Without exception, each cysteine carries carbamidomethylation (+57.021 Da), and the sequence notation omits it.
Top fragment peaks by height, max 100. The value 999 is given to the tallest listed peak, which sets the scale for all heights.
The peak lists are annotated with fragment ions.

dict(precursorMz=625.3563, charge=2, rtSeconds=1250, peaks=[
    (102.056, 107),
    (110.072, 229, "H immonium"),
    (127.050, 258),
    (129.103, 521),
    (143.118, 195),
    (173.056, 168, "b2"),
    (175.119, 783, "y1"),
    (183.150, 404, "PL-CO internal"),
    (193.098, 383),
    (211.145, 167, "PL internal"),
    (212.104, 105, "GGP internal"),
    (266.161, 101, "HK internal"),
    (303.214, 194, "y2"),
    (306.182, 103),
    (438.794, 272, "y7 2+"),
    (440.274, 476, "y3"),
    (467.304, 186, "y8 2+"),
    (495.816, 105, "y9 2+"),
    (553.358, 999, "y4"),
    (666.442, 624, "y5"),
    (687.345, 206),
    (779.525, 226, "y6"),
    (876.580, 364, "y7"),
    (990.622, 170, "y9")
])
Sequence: GDSGGPLIIHKR, near certain, 99%
Modified residues: none
Formula: C54H92N18O16
Monoisotopic mass: 1248.6939 Da
Precursor error: +3.3 ppm
Backbone bonds with an ion: 10 of 11
Precursor neutral mass: 1248.698 Da

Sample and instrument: organism=Equus caballus. Conditions of this sample: material: synovial fluid; extract: native (no depletion). Digestion protease: trypsin. Mass spectrometer: Q Exactive.